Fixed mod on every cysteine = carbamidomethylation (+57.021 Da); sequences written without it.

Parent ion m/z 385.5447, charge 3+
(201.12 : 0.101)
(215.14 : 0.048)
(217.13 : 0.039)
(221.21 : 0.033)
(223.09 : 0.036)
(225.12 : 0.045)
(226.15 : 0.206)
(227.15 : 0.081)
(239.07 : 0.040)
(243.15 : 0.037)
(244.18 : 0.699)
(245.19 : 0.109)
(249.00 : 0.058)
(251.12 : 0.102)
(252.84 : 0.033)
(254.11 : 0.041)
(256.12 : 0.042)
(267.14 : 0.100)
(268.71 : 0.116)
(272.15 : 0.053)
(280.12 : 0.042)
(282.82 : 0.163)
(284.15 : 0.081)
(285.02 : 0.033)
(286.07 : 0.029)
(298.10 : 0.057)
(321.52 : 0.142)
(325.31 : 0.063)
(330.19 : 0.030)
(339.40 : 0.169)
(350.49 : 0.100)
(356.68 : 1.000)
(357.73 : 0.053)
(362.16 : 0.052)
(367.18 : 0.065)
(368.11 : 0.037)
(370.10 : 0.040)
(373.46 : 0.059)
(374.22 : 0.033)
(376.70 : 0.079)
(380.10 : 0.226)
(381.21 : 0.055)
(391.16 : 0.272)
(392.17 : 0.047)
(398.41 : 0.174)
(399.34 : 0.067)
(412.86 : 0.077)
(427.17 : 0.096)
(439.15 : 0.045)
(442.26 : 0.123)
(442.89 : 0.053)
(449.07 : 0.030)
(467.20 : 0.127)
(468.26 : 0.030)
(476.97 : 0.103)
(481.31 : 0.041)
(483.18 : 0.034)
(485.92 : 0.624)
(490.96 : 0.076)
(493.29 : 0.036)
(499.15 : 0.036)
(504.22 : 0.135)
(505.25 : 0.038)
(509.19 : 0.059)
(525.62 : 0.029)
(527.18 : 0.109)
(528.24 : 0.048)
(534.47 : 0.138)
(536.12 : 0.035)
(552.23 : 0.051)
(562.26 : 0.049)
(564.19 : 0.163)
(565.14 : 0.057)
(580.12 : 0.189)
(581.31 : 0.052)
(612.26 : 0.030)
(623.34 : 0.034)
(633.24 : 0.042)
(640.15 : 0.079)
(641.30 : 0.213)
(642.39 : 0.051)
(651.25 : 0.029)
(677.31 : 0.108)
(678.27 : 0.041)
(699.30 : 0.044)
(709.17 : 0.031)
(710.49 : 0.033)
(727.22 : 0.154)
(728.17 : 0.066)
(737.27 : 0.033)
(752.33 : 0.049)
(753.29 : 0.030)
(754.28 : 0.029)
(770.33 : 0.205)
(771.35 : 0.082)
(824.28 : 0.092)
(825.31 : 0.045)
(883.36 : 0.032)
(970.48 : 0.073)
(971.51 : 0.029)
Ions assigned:
y9^3: 356.68
y2: 244.18
y8^2: 485.92
y3: 391.16
y5: 641.30
y2-H2O: 226.15
y6: 770.33
y5^2: 321.52
y9^2: 534.47
y4: 504.22
y7^2: 442.26
y6 isotope: 771.35
y8: 970.48
b4-H2O: 367.18
b3: 272.15
y5 isotope: 642.39
y3 isotope: 392.17
y4 isotope: 505.25
y8 isotope: 971.51
b6: 651.25
Peptide candidates: {"SPSLEHLFPK": "confident, 99%"}
Modified residues: none; Molecular formula: C54H83N13O15; Calculated mass: 1153.6132 Da; Error: -0.8 ppm; Explained intensity: 44%; Protein's organism: Bacillus subtilis

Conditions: Sample species: Bacillus subtilis subsp. subtilis NCIB 3610 = ATCC 6051 = DSM 10. Experimental condition: strain: NCIB 3610; material: pellicle biofilm cells; time: 28 h. For digestion, trypsin was used. Precursor fragmentation: HCD. Fragment tolerance: 0.5 m/z.